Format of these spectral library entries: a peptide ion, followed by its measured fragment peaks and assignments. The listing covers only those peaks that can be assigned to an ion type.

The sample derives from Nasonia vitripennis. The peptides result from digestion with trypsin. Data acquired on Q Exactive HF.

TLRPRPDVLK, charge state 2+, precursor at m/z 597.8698
BEGIN PEAKS
84.081 : 38 = immonium K-NH3
86.097 : 71 = immonium L/I
88.040 : 14 = immonium D
129.102 : 95 = y1-H2O
130.086 : 15 = y1-NH3
147.112 : 33 = y1
187.144 : 42 = a2
215.139 : 19 = b2
359.265 : 10 = y3
371.238 : 17 = b3
418.740 : 100 = b7^2
468.277 : 21 = b8^2
524.820 : 22 = b9^2
588.869 : 50 = precursor-H2O^2
589.365 : 86 = precursor-NH3^2
819.452 : 10 = b7-NH3
824.500 : 17 = y7
END PEAKS
P(correct): 99%

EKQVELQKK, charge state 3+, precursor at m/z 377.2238
BEGIN PEAKS
84.045 : 10 = immonium E-H2O
84.081 : 40 = immonium K-NH3
86.097 : 38 = immonium L/I
101.071 : 5 = immonium Q
102.055 : 16 = a1
129.102 : 100 = y1-H2O
130.086 : 12 = y1-NH3
147.113 : 27 = y1
240.134 : 13 = b2-H2O
258.679 : 7 = y4^2
275.206 : 7 = y2
314.196 : 4 = y5-H2O^2
368.192 : 8 = b3-H2O
371.222 : 12 = precursor-H2O^3
385.256 : 4 = y3-H2O
386.242 : 5 = y3-NH3
403.268 : 5 = y3
427.756 : 4 = y7-H2O^2
428.253 : 5 = y7-NH3^2
467.260 : 10 = b4-H2O
492.280 : 2 = b8^2
516.349 : 12 = y4
596.294 : 2 = b5-H2O
627.379 : 4 = y5-H2O
645.387 : 4 = y5
END PEAKS
P(correct): 99%

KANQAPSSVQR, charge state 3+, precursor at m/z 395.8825
BEGIN PEAKS
84.045 : 39 = immonium Q-NH3
84.081 : 71 = immonium K-NH3
175.119 : 18 = y1
221.624 : 10 = b4^2
337.184 : 18 = y6^2
425.216 : 38 = b4-NH3
442.240 : 49 = b4
489.275 : 46 = y4
496.250 : 11 = b5-NH3
513.276 : 17 = b5
576.316 : 59 = y5
655.347 : 15 = y6-H2O
673.363 : 100 = y6
END PEAKS
P(correct): 99%

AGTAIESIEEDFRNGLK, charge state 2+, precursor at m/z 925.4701
BEGIN PEAKS
129.102 : 79 = y1-H2O
130.086 : 10 = y1-NH3
147.112 : 19 = y1
201.123 : 8 = internal SI
212.103 : 28 = b3-H2O
230.113 : 23 = b3
243.132 : 12 = internal IE
260.197 : 8 = y2
273.155 : 10 = a4
283.139 : 54 = b4-H2O
301.150 : 63 = b4
386.239 : 29 = a5
396.223 : 14 = b5-H2O
414.234 : 24 = b5
431.260 : 8 = y4
515.285 : 8 = a6
525.267 : 17 = b6-H2O
543.277 : 12 = b6
587.362 : 10 = y5
612.300 : 15 = b7-H2O
630.312 : 12 = b7
654.332 : 8 = y11^2
718.852 : 17 = y12^2
734.430 : 62 = y6
775.398 : 18 = y13^2
795.876 : 8 = b15^2
849.461 : 22 = y7
861.439 : 10 = y15^2
916.466 : 28 = precursor-H2O^2
961.465 : 8 = y8-NH3
978.497 : 31 = y8
1089.533 : 8 = y9-H2O
1090.532 : 10 = y9-H2O 13C
1107.540 : 70 = y9
1220.623 : 35 = y10
1290.624 : 18 = y11-NH3
1307.660 : 87 = y11
1418.685 : 21 = y12-H2O
1419.673 : 23 = b13
1436.701 : 100 = y12
1549.781 : 28 = y13
1703.818 : 8 = b16
END PEAKS
P(correct): 99%